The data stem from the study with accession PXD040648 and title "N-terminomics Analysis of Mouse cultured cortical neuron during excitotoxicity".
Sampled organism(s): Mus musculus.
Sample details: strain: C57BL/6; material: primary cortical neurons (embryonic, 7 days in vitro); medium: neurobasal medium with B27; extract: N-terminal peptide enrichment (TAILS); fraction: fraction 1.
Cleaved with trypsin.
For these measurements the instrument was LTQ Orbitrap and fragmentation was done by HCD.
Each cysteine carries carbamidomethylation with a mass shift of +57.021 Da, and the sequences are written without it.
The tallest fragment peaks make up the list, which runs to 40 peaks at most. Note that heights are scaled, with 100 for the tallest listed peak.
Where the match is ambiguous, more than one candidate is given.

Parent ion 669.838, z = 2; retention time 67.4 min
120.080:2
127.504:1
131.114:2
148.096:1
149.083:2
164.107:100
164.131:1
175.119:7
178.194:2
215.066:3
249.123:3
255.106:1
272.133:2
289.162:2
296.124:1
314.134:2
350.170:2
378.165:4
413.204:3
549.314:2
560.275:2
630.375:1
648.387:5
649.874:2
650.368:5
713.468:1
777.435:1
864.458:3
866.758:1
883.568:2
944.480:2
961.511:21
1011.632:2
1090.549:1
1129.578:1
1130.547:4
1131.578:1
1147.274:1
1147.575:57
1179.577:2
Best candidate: (+28.03)-YGEPSEVFINR (90%)
Mods: dimethylation on the N-terminus
Theoretical neutral mass: 1337.6616 Da
Intensity explained: 86%
Source protein: Paraspeckle component 1 (Pspc1, Q8R326)
Protein positions: 104-114
Neutral mass: 1337.661 Da
Order not fixed by the main ion series: S5-E6, F8-I9
Marked peaks: y1 = 175.119; y2 = 289.162; y4 = 549.314; y5 = 648.387; y7 = 864.458; y8 = 961.511; y9 = 1090.549; y10 = 1147.575; b2 = 249.123; b3 = 378.165; y2-NH3 = 272.133; y8-NH3 = 944.480; y10-NH3 = 1130.547; a1 = 164.107; a3 = 350.170; int EPS-H2O = 296.124; int EPS = 314.134; int PSEV = 413.204; int PSEVF = 560.275; immonium F = 120.080